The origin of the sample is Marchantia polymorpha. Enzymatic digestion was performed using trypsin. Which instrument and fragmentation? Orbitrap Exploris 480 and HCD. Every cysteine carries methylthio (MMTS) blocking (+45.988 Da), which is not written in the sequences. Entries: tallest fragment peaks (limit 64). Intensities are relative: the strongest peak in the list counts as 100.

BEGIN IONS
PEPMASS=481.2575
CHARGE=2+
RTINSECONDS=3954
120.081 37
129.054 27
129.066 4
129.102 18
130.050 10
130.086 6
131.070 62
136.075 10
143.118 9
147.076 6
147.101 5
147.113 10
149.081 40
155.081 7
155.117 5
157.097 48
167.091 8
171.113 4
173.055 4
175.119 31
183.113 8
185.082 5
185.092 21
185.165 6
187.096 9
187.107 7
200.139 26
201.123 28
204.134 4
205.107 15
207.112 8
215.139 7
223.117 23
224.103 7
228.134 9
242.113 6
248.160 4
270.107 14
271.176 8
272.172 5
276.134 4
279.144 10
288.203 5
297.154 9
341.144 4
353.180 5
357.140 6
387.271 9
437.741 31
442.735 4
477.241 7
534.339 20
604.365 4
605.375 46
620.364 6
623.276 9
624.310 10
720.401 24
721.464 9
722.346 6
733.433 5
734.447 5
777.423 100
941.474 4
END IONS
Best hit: SPGDAFVIR (0.99)
Formula: C43H68N12O13; Error: -2.5 ppm; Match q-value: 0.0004; Observed mass: 960.500 Da; Specificity: one end was not made by the enzyme
Annotated peaks: y1 (175.119), y2 (288.203), y3 (387.271), y4 (534.339), y5 (605.375), y6 (720.401), y7 (777.423), y8++ (437.741), b2 (185.092), b3 (242.113), b4 (357.140), y2-NH3 (271.176), b3-H2O (224.103), a2 (157.097), internal PG (155.081), internal GD (173.055), internal PGD (270.107), internal PGDA (341.144), F immonium (120.081)